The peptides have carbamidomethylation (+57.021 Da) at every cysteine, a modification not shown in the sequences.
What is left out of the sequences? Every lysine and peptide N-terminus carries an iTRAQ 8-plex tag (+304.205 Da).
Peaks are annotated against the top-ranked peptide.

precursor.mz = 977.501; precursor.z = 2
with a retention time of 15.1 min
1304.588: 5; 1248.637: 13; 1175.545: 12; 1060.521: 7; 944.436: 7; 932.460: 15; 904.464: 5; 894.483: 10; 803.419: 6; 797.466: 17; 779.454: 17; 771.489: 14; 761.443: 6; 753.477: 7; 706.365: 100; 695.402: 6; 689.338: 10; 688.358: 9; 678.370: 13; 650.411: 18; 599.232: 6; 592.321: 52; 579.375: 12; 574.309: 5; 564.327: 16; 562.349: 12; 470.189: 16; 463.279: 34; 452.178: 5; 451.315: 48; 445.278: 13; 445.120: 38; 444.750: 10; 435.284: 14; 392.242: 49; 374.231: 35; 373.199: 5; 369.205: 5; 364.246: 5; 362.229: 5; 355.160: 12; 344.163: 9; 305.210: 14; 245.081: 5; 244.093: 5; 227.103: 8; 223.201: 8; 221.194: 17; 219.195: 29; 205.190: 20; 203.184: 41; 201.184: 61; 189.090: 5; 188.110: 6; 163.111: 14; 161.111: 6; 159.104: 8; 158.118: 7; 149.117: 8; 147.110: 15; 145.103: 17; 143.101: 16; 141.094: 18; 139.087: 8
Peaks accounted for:
m/z 227.103: internal-PE
m/z 244.093: internal-EN
m/z 245.081: internal-DE
m/z 305.210: intact tag
m/z 355.160: internal-PEQ
m/z 364.246: a1
m/z 392.242: b1
m/z 435.284: a2
m/z 451.315: y1
m/z 463.279: b2
m/z 470.189: internal-ENPE
m/z 562.349: y2-NH3
m/z 564.327: a3
m/z 574.309: b3-H2O
m/z 579.375: y2
m/z 592.321: b3
m/z 599.232: internal-PEQDE
m/z 650.411: y3
m/z 678.370: a4
m/z 688.358: b4-H2O
m/z 689.338: b4-NH3
m/z 706.365: b4
m/z 761.443: y4-H2O
m/z 779.454: y4
m/z 803.419: b5
m/z 894.483: y5
m/z 904.464: a6
m/z 932.460: b6
m/z 1060.521: b7
m/z 1175.545: b8
m/z 1248.637: y8
m/z 1304.588: b9
Peptide candidates: {"SAENPEQDEAQK": "secure, 99%"}
Calculated monoisotopic mass: 1952.9901 Da
Share of listed intensity explained: 54%
Backbone bonds with an ion: 11 of 11

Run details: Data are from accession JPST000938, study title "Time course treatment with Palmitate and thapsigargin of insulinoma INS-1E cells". This one is from Rattus rattus. Experimental condition: material: INS-1E insulinoma cells; strain: INS-1E. The proteins had been digested by trypsin. Data were collected with HCD fragmentation on LTQ Orbitrap Velos.